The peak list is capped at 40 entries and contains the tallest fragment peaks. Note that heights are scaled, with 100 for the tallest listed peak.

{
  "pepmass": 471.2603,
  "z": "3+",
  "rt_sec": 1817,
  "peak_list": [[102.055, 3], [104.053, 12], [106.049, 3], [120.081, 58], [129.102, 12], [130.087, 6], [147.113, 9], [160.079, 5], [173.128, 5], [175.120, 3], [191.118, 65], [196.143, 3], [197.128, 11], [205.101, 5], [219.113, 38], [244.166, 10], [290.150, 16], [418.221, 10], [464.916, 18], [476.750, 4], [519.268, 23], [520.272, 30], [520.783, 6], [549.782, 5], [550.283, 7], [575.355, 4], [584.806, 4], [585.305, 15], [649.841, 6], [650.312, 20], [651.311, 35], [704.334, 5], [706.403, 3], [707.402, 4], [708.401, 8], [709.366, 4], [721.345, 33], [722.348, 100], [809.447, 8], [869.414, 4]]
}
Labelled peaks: 120.08 is imm. F, 129.10 is y1-H2O, 130.09 is y1-NH3, 147.11 is y1, 173.13 is a2, 549.78 is y9²⁺, 550.28 is y9²⁺+i, 649.84 is y11²⁺
Interpretation: ISLNFKVDSFNK, very likely
Mods: none; Molecular formula: C65H102N16O19; Theoretical neutral mass: 1410.7507 Da; Error: +5.9 ppm; Matched intensity: 17%; Cleavages seen: 3 of 11; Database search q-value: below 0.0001; Observed mass: 1410.759 Da
Probably mixed in: AFAMTGWR (2+, m/z 470.23): 175.12 is y1, 219.11 is b2, 290.15 is b3, 418.22 is y3, 519.27 is y4, 650.31 is y5, 721.35 is y6

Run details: Species in the dataset: Cellulophaga lytica and Pseudosulfitobacter pseudonitzschiae. Recorded for this sample: material: cells from agar colonies; medium: RMAR agar (1.2% agar). Proteins were proteolysed with trypsin. Acquisition details: instrument Orbitrap Exploris 480, fragmentation HCD.